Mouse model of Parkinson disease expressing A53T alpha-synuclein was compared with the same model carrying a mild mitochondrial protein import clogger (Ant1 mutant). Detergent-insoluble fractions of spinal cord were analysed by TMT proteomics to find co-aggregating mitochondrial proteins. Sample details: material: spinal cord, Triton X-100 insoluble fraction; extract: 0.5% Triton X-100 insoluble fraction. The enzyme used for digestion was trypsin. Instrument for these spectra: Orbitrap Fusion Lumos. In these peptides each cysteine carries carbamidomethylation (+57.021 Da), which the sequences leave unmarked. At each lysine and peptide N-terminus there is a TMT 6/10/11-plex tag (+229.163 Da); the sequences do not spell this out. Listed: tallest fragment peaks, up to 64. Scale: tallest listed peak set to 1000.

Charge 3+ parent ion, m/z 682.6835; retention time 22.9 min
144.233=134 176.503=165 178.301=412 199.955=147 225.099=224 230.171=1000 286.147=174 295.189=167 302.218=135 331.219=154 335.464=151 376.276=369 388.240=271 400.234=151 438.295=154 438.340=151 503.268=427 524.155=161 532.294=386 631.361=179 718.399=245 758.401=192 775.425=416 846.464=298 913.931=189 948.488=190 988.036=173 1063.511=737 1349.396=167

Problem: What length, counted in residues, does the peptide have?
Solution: The peptide is 16 residues long.

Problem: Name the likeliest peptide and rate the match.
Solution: TGSGVSTEDHAGNNNK
Probability: 99%

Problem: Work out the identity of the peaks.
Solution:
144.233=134[unassigned] 176.503=165[unassigned] 178.301=412[unassigned] 199.955=147[unassigned] 225.099=224[unassigned] 230.171=1000[tag ion] 286.147=174[unassigned] 295.189=167[unassigned] 302.218=135[unassigned] 331.219=154[b1] 335.464=151[unassigned] 376.276=369[y1] 388.240=271[b2] 400.234=151[unassigned] 438.295=154[unassigned] 438.340=151[unassigned] 503.268=427[unassigned] 524.155=161[unassigned] 532.294=386[b4] 631.361=179[b5] 718.399=245[b6] 758.401=192[y5-NH3] 775.425=416[y5] 846.464=298[y6] 913.931=189[unassigned] 948.488=190[b8] 988.036=173[unassigned] 1063.511=737[b9] 1349.396=167[unassigned]